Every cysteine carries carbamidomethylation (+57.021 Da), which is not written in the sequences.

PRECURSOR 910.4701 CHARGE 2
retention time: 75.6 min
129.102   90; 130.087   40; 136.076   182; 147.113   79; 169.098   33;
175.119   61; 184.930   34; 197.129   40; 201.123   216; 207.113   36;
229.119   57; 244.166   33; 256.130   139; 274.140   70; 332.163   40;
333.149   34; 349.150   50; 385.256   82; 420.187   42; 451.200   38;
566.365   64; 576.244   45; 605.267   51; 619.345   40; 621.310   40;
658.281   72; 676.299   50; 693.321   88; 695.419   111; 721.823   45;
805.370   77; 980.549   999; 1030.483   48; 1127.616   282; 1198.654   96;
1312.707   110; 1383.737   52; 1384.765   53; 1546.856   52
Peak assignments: 136.076 (immonium Y); 175.119 (y1); 197.129 (PV internal); 256.130 (b3-H2O); 274.140 (b3); 332.163 (FPS internal); 349.150 (YAN internal); 385.256 (y3); 420.187 (YANA internal); 676.299 (b7-NH3); 693.321 (b7); 695.419 (y6); 980.549 (y9); 1127.616 (y10); 1198.654 (y11); 1312.707 (y12); 1383.737 (y13)
Top candidate: SSVYANAFPSTPVNPLR
P(correct): 99%
PTMs: none | Theoretical neutral mass: 1818.9264 Da | Mass error: -0.4 ppm | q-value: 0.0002 | Residues the ladder does not order: S1-V3, P9-T11, P12-N14, P15-L16

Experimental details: The sample derives from Homo sapiens. Sample conditions: material: wound fluid; clinical group: fingertip amputation wound; treatment: silicone finger cap. Cleaved with trypsin. MS instrument: Q Exactive HF.